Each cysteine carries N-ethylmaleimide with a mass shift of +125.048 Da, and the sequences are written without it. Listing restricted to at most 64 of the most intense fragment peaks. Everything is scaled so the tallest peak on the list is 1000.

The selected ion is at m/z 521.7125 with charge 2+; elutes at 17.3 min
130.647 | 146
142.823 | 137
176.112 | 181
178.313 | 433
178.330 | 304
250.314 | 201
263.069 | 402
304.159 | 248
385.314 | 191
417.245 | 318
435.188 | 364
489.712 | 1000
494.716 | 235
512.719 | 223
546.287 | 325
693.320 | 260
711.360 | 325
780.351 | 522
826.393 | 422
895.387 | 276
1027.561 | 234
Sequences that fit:
#1 M(+15.99)DSM(+15.99)ELER (99%)
Elemental formula: C39H67N11O18S2
Calculated mass: 1041.4107 Da
Error: -0.2 ppm
Observed mass: 1041.410 Da
Order taken from the database: E7-R8
Interpreted peaks:
ion	m/z
b2	263.069
y2	304.159
y3	417.245
precursor-CH4SO++	489.712
y4	546.287
y5	693.320
y6	780.351
y7	895.387

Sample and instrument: Species listed for the study: Yarrowia lipolytica and Rhodotorula toruloides. Experimental condition: strain: IFO0880; material: cells; method: label-free data-dependent acquisition, Orbitrap Fusion Lumos. The digest was prepared with trypsin. Peptides were fragmented with HCD.